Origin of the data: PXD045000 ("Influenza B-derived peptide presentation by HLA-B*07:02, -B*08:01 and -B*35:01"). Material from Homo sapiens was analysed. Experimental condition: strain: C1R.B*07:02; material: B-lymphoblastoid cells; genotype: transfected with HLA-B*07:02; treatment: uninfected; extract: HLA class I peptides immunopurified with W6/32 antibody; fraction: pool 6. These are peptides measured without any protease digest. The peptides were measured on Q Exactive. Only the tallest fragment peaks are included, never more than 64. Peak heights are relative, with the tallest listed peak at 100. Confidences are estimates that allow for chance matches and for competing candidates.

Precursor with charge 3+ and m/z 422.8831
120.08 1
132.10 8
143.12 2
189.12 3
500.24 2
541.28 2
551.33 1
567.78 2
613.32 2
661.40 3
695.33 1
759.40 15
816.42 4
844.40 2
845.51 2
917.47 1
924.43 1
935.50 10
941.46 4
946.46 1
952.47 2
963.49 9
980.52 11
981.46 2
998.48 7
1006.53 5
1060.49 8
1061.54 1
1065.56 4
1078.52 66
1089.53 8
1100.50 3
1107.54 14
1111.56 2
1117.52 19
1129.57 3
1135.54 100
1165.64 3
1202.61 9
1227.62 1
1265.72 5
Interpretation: HPRRPDGFDGL
Probability: 99%
PTMs: none
Formula: C55H83N19O16
Share of listed intensity explained: 73%
Bond coverage: 6 of 10
Precursor neutral mass: 1265.627 Da
Stretches of unproven order: P2-D6
Interpreted peaks:
- imm. F, 120.08
- y1, 132.10
- y2, 189.12
- b6, 759.40
- b7, 816.42
- a8, 935.50
- b8-NH3, 946.46
- b8, 963.49
- b9, 1078.52
- a10, 1107.54
- y10-H2O, 1111.56
- b10-H2O, 1117.52
- y10, 1129.57
- b10, 1135.54